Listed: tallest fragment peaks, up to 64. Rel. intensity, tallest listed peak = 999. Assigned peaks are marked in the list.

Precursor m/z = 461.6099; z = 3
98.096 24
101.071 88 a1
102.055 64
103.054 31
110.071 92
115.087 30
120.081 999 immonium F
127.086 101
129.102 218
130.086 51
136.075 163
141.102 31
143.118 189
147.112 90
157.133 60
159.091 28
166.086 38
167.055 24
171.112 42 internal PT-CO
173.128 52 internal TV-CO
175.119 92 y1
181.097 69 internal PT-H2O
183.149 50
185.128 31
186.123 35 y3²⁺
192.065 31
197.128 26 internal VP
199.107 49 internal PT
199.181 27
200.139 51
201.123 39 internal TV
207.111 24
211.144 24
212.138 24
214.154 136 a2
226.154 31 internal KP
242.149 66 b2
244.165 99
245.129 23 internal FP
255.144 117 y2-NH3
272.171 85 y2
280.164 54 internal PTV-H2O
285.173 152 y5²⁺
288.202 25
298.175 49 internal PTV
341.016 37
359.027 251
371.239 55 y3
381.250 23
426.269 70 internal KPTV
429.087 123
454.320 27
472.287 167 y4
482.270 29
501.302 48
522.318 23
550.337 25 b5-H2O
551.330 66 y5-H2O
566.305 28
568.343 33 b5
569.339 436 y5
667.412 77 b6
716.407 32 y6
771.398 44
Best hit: [Carbamidomethyl]-ALKPTVFPTVPR
Reliability: 0.65
Neutral mass: 1381.808 Da

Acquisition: Conditions of this sample: material: liver. Enzymatic digestion was performed using trypsin. Ion dissociation was performed by HCD.